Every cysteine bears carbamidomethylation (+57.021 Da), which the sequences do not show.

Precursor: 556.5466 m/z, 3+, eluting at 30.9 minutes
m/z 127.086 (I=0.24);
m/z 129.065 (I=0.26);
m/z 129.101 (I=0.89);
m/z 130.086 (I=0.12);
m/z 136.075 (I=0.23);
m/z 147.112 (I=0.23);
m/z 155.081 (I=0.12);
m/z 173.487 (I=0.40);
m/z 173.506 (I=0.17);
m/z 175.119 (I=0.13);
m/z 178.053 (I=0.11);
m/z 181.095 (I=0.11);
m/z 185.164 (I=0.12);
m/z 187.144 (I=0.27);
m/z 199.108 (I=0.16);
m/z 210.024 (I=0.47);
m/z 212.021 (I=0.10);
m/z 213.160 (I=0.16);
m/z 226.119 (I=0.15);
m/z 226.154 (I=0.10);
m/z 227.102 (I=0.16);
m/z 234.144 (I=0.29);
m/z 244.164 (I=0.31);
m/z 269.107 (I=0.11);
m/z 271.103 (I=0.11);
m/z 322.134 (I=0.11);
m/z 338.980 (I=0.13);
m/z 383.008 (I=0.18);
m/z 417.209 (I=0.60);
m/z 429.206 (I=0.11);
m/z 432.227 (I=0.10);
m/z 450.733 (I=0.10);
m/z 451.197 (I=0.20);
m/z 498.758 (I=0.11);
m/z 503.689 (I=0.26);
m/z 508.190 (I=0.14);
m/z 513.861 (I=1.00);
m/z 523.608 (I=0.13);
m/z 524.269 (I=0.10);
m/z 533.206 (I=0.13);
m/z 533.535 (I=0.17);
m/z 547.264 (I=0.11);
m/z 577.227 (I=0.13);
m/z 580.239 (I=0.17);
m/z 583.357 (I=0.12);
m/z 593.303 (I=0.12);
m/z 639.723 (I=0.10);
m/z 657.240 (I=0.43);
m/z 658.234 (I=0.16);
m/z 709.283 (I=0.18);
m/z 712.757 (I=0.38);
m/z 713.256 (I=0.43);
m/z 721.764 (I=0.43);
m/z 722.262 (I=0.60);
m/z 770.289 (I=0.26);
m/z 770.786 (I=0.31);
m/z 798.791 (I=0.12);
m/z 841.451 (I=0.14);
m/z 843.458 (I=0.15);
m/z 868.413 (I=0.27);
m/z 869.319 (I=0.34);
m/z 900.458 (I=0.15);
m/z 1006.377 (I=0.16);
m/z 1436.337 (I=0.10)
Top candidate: AGPECFHCEEGCSK (firm)
PTMs: only the fixed ones
Molecular formula: C66H98N20O25S3
Backbone bonds with an ion: 12 of 13
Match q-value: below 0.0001
Taxon: Mus musculus
Neutral mass: 1666.618 Da
Order not shown by the fragments: G11-C12
Peaks accounted for:
147.112	y1
234.144	y2
451.197	y4
580.239	y5
709.283	y6
869.319	y7
1006.377	y8
503.689	y8^2
577.227	y9^2
657.240	y10^2
721.764	y11^2
770.289	y12^2
513.861	y12^3
798.791	y13^2
129.065	b2
226.119	b3
129.101	y1-H2O
130.086	y1-NH3
712.757	y11-H2O^2
713.256	y11-NH3^2
722.262	y11^2 13C
770.786	y12^2 13C

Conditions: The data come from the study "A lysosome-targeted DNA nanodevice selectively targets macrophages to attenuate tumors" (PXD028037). The sample was prepared from Mus musculus. Digestion of the proteins employed trypsin. Instrument: Orbitrap Fusion Lumos (fragmentation by HCD).